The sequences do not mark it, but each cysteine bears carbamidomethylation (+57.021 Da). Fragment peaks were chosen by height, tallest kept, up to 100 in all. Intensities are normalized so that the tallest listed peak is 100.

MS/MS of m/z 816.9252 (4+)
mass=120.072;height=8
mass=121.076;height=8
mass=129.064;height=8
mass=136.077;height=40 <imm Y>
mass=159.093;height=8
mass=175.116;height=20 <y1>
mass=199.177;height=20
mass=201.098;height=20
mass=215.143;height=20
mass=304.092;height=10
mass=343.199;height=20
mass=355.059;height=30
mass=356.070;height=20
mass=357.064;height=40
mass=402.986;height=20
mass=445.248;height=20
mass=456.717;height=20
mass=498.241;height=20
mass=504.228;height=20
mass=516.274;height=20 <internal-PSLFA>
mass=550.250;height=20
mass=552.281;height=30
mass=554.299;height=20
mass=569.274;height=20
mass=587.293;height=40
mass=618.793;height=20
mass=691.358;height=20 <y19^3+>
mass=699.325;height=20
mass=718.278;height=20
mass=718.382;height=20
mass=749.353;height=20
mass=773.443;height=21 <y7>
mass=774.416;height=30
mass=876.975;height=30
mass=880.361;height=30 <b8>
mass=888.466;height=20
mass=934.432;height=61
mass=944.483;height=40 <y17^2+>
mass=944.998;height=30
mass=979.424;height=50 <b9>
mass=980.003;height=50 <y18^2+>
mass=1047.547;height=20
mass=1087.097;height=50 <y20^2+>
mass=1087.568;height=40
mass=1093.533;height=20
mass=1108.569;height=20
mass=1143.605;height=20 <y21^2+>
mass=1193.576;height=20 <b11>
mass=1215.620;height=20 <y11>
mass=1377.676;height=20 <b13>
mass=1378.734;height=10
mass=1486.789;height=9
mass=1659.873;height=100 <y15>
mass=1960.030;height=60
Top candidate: AKDDSEAYVITLALDPSLFANKEPSFVPAR (confidence 90%)
Formula: C148H230N36O47; Share of listed intensity explained: 37%; Bonds covered: 10 of 29; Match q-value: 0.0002

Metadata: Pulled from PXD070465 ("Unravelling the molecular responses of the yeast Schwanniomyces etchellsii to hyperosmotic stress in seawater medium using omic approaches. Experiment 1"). Recorded for this sample: organism: Schwanniomyces etchellsii; strain: CECT 11406; material: yeast cells. Digest: trypsin. The experiment used TripleTOF 6600+ as its mass spectrometer.